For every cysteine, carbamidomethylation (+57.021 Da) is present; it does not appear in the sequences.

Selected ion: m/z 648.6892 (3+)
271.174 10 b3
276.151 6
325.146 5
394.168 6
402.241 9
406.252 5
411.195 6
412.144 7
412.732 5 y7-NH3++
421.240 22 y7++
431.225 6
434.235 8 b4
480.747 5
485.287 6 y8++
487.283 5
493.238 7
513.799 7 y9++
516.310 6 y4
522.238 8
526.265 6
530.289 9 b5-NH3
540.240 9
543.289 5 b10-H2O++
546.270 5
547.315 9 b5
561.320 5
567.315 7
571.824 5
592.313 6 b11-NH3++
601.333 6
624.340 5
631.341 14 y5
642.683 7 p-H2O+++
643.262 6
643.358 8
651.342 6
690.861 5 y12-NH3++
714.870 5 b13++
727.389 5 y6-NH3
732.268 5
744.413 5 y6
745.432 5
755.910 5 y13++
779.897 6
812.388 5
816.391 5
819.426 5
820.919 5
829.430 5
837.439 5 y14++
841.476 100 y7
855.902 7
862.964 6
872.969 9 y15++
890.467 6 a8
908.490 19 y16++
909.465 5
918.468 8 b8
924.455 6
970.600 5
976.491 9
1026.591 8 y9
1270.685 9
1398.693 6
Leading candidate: KAAYLQENGKPLDEVLR, 0.99
Chemical formula: C86H142N24O27; Theoretical neutral mass: 1943.0476 Da; Precursor error: -1.0 ppm; Intensity explained: 55%; Bond coverage: 11 of 16; Taxon: Mus musculus; Measured neutral mass: 1943.046 Da; Residues whose order the peaks leave open: Q6-N8, E14-R17

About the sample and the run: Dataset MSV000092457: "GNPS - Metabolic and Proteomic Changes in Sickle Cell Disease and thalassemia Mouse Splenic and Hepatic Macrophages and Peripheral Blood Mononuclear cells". Species of origin: Mus musculus. Sample conditions: material: spleen macrophages; health: beta-thalassemia; genotype: Hbbth3/+ (heterozygous beta1/beta2 globin deletion). Digest: trypsin. Data were collected on timsTOF Pro 2.